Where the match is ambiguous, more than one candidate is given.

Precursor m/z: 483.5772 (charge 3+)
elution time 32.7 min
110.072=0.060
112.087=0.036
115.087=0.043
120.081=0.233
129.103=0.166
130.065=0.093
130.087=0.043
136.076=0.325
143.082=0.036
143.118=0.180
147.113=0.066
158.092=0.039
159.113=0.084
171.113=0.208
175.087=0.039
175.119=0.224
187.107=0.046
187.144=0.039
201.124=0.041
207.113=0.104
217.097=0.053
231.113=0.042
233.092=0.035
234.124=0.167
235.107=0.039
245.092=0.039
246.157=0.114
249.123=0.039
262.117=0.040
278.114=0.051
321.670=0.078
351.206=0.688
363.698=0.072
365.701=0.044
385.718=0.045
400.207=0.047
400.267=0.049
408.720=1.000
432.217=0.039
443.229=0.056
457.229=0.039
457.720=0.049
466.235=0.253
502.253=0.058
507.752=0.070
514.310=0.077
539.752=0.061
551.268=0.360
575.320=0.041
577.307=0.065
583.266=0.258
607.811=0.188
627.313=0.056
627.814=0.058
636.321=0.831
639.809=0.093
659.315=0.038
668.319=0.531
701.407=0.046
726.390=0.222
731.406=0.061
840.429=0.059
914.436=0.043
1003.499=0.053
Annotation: y1 at 175.119; y3 at 432.217; y5 at 701.407; y5++ at 351.206; y6++ at 408.720; y7++ at 466.235; y8++ at 539.752; y9++ at 583.266; y10++ at 639.809; y11++ at 668.319; b2 at 171.113; y1-NH3 at 158.092; y6-NH3++ at 400.207; y7-NH3 at 914.436; y7-H2O++ at 457.229; y7-NH3++ at 457.720; y8-CH4SO++ at 507.752; y9-CH4SO++ at 551.268; y10-CH4SO++ at 607.811; y11-CH4SO++ at 636.321; y11-H2O++ at 659.315; a2 at 143.118; int LS at 201.124; immonium R-NH3 at 112.087
Assignment: IGLSM[+15.9949]DDLRQER (secure, 99%)
PTMs: oxidation on M5 | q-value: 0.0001 | Protein: D-xylose-binding periplasmic protein (Moth_2022, Q2RGX1) | Neutral mass: 1447.710 Da

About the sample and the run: The sample was taken from Moorella thermoacetica ATCC 39073. Conditions of this sample: strain: ATCC 39073; material: spores; treatment: sporulation at 55 °C; medium: meat liver agar; extract: total spore protein extract. Digestion enzyme: trypsin. Run on Exactive Plus, fragmented with HCD.